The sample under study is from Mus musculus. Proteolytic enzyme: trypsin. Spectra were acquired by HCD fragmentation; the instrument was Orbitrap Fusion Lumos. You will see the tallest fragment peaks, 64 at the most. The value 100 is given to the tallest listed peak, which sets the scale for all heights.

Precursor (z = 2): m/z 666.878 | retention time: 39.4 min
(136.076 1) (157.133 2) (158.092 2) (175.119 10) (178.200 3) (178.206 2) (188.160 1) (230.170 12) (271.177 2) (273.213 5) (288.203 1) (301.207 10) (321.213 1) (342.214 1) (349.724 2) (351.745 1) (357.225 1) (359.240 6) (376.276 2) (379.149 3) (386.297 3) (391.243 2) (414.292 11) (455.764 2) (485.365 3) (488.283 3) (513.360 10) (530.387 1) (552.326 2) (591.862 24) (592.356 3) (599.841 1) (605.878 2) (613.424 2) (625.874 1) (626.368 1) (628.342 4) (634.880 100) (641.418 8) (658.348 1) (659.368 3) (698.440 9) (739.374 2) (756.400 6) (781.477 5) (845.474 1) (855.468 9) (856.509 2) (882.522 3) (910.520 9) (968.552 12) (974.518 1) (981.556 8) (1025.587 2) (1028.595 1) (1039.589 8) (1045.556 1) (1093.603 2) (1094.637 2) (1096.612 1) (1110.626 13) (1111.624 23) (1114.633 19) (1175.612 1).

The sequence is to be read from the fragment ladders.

For the precursor at m/z 666.878 in charge state 2+, the neutral mass is 1331.741 Da.

Reading the y ions from the C-terminus, with water plus a proton (19.018) as the start:
y1 175.119: +156.101 = R
y2 288.203: +113.084 = L/I
y3 359.240: +71.037 = A
y4 488.283: +129.043 = E
Mass difference, last y ion to MH+: 844.47 = a stretch that the mass alone does not identify

The b series is read from the N-terminus and starts from a proton (1.007):
b1 301.207: +300.200 = A with the terminal +229.16
b2 414.292: +113.085 = L/I
b3 513.360: +99.068 = V
b4 641.418: +128.058 = Q
b5 698.440: +57.022 = G
b6 845.474: +147.034 = M(+15.99)
b7 974.518: +129.044 = E
b8 1045.556: +71.038 = A
MH+ - H2O - last b ion: 269.18 = a gap that could be L/I + R

Match: (+229.16)-ALVQGM(+15.99)EAIR, calculated mass 1331.743 Da. The mass differences alone cannot distinguish L from I.

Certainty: 99%
Fragment assignments: 634.880 (precursor-64^2), 230.170 (cleaved tag), 968.552 (y9-64), 414.292 (b2), 301.207 (b1), 513.360 (b3), 175.119 (y1), 698.440 (b5), 855.468 (y8-64), 910.520 (b7-64), 981.556 (b8-64), 641.418 (b4), 756.400 (y7-64), 359.240 (y3), 781.477 (b6-64), 273.213 (a1), 628.342 (y6-64), 386.297 (a2), 485.365 (a3), 488.283 (y4), 271.177 (y2-17), 613.424 (a4), 158.092 (y1-17), 1094.637 (b9-64), 1045.556 (b8), 342.214 (y3-17), 288.203 (y2), 845.474 (b6), 974.518 (b7)